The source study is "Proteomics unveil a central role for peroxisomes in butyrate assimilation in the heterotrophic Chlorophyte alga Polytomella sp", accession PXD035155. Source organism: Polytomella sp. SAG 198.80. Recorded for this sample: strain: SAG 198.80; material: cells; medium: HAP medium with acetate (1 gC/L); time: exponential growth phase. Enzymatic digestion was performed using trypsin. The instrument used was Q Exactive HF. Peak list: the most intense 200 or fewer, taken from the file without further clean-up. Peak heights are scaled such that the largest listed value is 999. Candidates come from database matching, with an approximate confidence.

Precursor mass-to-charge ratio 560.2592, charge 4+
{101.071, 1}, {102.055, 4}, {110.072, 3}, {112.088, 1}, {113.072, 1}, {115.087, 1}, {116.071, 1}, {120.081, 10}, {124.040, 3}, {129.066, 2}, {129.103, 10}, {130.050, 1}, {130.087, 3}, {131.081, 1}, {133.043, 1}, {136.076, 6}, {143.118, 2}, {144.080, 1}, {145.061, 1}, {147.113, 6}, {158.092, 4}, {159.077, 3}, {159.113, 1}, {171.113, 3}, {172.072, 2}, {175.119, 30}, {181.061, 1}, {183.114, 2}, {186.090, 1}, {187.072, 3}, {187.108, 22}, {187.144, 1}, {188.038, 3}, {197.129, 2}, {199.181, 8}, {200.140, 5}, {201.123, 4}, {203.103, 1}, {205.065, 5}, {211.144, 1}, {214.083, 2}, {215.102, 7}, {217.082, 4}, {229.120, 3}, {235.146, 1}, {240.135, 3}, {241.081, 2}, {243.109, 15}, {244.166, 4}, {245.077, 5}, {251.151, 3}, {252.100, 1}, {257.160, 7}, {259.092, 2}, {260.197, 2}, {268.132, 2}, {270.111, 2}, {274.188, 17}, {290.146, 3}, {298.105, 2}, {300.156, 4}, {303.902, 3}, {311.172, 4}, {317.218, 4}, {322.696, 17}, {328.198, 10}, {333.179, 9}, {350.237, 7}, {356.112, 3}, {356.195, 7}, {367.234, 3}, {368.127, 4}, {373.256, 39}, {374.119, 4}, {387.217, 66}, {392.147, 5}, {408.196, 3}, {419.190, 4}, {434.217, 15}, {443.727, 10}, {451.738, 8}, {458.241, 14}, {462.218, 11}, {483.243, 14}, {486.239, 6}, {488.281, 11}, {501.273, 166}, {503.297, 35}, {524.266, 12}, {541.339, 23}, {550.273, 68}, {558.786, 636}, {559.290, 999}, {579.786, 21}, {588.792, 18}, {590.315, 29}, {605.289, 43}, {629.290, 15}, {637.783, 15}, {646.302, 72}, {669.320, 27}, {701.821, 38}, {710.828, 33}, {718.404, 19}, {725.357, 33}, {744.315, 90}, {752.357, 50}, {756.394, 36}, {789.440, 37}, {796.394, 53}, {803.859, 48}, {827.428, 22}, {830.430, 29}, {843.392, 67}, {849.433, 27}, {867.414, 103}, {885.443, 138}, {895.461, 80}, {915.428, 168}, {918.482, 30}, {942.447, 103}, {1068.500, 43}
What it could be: {"AGNLFEDAEDEEEAKKEGEK": 0.99}
Mods: none
Formula: C93H144N24O40
Calculated monoisotopic mass: 2236.9972 Da
Share of listed intensity explained: 12%
Bond coverage: 15 of 19
Protein match: Presequence protease mitochondrial-type C-terminal domain-containing protein (PPAR00522_LOCUS9113, A0A7S0UYD4)
Measured neutral mass: 2237.008 Da
Residues the ladder does not order: A1-G2, F5-E6, D7-A8, G18-E19
Fragment assignments: 147.113 = y1, 333.179 = y3, 462.218 = y4, 590.315 = y5, 718.404 = y6, 789.440 = y7, 918.482 = y8, 524.266 = y9^2, 588.792 = y10^2, 646.302 = y11^2, 710.828 = y12^2, 803.859 = y14^2, 129.066 = b2, 243.109 = b3, 356.195 = b4, 129.103 = y1-H2O, 130.087 = y1-NH3, 579.786 = y10-H2O^2, 637.783 = y11-NH3^2, 701.821 = y12-H2O^2, 486.239 = b5-NH3, 101.071 = a2, 328.198 = a4, 102.055 = imm(E), 120.081 = imm(F)